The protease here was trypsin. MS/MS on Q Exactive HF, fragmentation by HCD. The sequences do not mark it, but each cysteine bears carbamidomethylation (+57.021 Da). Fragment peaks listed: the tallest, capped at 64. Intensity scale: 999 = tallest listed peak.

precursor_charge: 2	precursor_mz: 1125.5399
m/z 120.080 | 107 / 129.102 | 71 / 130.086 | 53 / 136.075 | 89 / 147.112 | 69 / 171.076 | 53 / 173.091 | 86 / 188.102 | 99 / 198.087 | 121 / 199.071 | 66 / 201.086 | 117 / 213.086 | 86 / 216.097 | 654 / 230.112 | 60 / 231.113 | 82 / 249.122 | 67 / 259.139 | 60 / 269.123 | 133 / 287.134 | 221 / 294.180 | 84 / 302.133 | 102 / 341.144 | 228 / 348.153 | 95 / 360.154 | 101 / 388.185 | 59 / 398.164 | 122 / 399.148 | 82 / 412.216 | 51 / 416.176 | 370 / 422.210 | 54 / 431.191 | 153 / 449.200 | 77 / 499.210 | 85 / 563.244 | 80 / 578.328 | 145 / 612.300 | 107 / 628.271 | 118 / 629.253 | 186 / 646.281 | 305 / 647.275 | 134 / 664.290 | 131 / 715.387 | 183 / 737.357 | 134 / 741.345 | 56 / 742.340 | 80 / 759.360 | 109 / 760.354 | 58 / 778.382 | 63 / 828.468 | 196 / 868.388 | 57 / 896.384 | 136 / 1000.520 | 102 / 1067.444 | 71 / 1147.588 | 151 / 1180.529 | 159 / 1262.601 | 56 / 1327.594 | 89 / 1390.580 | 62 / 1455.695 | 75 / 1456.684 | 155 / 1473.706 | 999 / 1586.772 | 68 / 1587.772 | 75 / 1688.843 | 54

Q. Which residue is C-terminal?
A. Lysine, i.e. K.

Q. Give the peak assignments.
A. 147.112: y1, 294.180: y2, 578.328: y5, 715.387: y6, 828.468: y7, 1000.520: y9, 1147.588: y10, 1262.601: y11, 1473.706: y13, 737.357: y13^2+, 216.097: b2, 287.134: b3, 416.176: b4, 563.244: b5, 664.290: b6, 129.102: y1-H2O, 130.086: y1-NH3, 1455.695: y13-H2O, 1456.684: y13-NH3, 198.087: b2-H2O, 199.071: b2-NH3, 269.123: b3-H2O, 398.164: b4-H2O, 399.148: b4-NH3, 646.281: b6-H2O, 759.360: b7-H2O, 760.354: b7-NH3, 188.102: a2, 259.139: a3, 173.091: int(TA), 201.086: int(AE), 231.113: int(FT-H2O), 249.122: int(FT), 302.133: int(TAE), 348.153: int(AEF), 422.210: int(LHGN), 449.200: int(TAEF), 120.080: imm(F)

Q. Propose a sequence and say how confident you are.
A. NTAEFTIPNDFGDLHGNIFK - high

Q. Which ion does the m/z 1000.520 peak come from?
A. Ion: y9. m/z: 1000.520. Corresponds to the last 9 residues (GDLHGNIFK), charge 1+.

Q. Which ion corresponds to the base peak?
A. m/z 1473.706 is assigned as y13, that is, the last 13 residues (PNDFGDLHGNIFK), charge 1+.

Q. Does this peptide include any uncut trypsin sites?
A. Zero.

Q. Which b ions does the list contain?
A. b2, b3, b4, b5 and b6.